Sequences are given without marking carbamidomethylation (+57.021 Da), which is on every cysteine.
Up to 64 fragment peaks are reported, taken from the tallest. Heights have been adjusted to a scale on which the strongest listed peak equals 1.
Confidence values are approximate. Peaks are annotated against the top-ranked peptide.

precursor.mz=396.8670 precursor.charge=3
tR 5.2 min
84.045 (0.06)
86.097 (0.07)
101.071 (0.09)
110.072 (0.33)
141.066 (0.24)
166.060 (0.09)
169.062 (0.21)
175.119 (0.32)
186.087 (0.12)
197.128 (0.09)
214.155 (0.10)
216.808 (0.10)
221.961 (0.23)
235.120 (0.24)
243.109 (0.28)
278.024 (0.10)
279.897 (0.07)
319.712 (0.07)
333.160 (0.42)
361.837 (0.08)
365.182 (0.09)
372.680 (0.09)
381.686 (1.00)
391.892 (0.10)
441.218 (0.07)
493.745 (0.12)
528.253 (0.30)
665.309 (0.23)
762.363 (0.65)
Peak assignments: 84.045 imm. E-H2O, 86.097 imm. L/I, 101.071 imm. Q, 110.072 imm. H, 169.062 b2-NH3, 175.119 y1, 186.087 b2, 235.120 internal PH, 243.109 internal NQ, 333.160 y5^2, 372.680 y6-H2O^2, 381.686 y6^2, 441.218 y3, 493.745 y8-NH3^2, 528.253 y4, 665.309 y5, 762.363 y6
Sequence: ANQIPHSHER - almost certain
PTMs: none
Monoisotopic mass: 1187.5796 Da
Backbone bonds with an ion: 6 of 9
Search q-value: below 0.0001
Source protein: non-specific serine/threonine protein kinase (FRAAL6188, Q0RCL3)
Stretches of unproven order: A1-N2, Q3-I4, H8-E9

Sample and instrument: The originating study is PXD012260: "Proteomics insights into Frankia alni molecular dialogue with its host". Species of origin: Frankia alni ACN14a. The sample: strain: ACN14a. Proteolytic enzyme: trypsin. Instrument for these spectra: Q Exactive.